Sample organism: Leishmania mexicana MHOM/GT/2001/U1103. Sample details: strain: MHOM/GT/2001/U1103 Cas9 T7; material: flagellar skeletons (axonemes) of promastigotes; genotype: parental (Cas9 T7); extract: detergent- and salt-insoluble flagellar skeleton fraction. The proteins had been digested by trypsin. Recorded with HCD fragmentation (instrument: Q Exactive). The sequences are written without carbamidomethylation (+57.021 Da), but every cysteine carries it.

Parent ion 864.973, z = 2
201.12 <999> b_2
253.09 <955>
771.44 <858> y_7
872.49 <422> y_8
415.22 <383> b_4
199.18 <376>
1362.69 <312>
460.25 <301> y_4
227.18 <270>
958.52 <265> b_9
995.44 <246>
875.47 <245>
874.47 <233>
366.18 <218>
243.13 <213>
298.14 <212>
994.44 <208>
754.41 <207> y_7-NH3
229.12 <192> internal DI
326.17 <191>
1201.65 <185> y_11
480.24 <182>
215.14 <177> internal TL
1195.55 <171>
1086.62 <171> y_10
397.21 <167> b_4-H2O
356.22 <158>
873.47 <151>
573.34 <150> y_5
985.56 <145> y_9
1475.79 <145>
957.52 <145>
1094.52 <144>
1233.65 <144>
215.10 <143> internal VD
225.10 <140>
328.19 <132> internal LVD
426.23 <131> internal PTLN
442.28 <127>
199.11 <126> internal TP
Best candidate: SLVDIDTLTPTLNQAK
How sure: very strong
Also possible: none
Chemical formula: C75H129N19O27 | Matched intensity: 50% | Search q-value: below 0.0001 | Protein's organism: Leishmania mexicana | Stretches of unproven order: S1-L2, V3-D4, P10-T11, N13-K16